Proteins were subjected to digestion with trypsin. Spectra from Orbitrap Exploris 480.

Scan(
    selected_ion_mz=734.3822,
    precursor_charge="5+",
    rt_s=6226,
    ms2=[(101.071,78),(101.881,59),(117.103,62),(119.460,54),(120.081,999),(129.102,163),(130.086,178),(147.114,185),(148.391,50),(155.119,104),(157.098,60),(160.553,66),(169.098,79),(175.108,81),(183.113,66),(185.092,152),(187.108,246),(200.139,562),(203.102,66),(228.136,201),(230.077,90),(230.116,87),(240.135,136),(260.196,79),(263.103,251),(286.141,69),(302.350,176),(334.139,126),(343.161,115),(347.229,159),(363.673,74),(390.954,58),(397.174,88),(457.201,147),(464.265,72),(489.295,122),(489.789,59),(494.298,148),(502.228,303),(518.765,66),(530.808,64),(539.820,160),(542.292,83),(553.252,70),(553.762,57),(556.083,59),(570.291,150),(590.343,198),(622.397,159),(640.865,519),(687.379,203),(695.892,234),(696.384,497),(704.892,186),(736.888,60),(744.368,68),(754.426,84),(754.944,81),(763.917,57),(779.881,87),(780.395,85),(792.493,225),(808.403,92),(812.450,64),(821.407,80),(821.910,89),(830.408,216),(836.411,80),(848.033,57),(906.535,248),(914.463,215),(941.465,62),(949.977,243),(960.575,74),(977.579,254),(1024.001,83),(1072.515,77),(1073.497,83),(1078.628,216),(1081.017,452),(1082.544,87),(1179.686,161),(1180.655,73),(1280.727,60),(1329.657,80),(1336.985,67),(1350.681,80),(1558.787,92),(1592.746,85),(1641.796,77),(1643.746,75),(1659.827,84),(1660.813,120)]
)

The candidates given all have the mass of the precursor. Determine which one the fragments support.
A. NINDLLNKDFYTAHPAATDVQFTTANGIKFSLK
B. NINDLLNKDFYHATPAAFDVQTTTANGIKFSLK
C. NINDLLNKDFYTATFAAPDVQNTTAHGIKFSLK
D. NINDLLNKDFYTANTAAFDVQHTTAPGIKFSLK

B, namely NINDLLNKDFYHATPAAFDVQTTTANGIKFSLK.

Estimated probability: 99%
What each peak is:
120.081,imm(F)
200.139,a2+
640.865,y12++
696.384,y13-NH3++
1081.017,b19++
502.228,internal PAAFD
977.579,y9+
263.103,internal DF
906.535,y8+
949.977,b17++
695.892,y13-H2O++
792.493,y7+
830.408,b14++
1078.628,y10+
914.463,b16++
228.136,b2+
590.343,y11++
704.892,y13++
147.114,y1+
130.086,y1-NH3+
129.102,y1-H2O+
1179.686,y11+
539.820,y10++
622.397,y5+
347.229,y3+
185.092,internal TT-H2O
570.291,b5+
494.298,y4+
457.201,b4+
240.135,internal PAA
334.139,internal AFD
489.295,y9++
343.161,internal IND
1558.787,b13+
230.077,internal ND
821.910,b14-NH3++
230.116,internal QT
779.881,b13++
780.395,b7-NH3+
1659.827,b14+
754.426,y14++
542.292,a5+
175.108,internal TT-CO
1350.681,b11+
821.407,b14-H2O++
169.098,internal PA
260.196,y2+
101.071,imm(Q)
1072.515,b19-NH3++
1641.796,b14-H2O+
553.252,b5-NH3+
744.368,b12++
203.102,internal TT
530.808,y10-H2O++
941.465,b17-NH3++
1280.727,y12+